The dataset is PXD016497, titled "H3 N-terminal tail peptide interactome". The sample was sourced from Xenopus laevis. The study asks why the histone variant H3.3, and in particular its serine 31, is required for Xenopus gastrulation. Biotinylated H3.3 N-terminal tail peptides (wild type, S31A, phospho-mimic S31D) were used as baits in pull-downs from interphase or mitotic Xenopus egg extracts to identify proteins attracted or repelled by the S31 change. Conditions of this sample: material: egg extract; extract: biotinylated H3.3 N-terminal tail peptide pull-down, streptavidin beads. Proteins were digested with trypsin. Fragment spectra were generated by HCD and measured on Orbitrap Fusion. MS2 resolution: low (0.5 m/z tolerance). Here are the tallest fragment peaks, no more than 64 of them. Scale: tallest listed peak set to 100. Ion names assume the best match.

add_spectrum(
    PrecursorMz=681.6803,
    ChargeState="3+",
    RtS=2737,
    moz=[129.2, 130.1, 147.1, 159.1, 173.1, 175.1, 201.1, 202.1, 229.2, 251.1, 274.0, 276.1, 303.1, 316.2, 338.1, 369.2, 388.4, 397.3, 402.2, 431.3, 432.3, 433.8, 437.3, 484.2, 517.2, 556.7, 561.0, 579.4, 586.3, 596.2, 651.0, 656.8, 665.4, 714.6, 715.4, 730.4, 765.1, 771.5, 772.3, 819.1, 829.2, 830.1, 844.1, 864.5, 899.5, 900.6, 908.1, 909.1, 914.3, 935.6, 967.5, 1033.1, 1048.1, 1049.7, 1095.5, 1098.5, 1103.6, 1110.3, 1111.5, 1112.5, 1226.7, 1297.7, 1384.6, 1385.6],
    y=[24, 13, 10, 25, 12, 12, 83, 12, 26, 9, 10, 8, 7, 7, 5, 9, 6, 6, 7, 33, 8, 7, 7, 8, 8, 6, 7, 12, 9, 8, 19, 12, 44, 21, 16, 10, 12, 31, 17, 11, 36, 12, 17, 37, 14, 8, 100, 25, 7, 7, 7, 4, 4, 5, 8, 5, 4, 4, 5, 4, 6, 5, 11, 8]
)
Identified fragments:
m/z 147.1: y1 +K
m/z 303.1: y2 +R
m/z 431.3: y3 +Q
m/z 274.0: y4++ +D
m/z 665.4: y11++
m/z 829.2: y14++ +DLV
m/z 864.5: y15++ +A
m/z 908.1: y16++ +S
m/z 229.2: b2 +DL
m/z 316.2: b3 +S
m/z 129.2: y1-H2O
m/z 369.2: b4-H2O
m/z 484.2: b5-H2O
m/z 201.1: a2
m/z 714.6: b7 or y12++
m/z 771.5: b8 or y13++
m/z 432.3: y3 isotope
Peptide call: DLSADLVGCQRLPEDQRK, 0.99
PTMs: none
Elemental formula: C84H143N27O30S
Monoisotopic mass: 2042.0215 Da
Precursor mass error: -1.2 ppm
Protein match: Serine/threonine-protein kinase PRP4 homolog (prp4k.L, A0A974HG66)
Organism: Xenopus laevis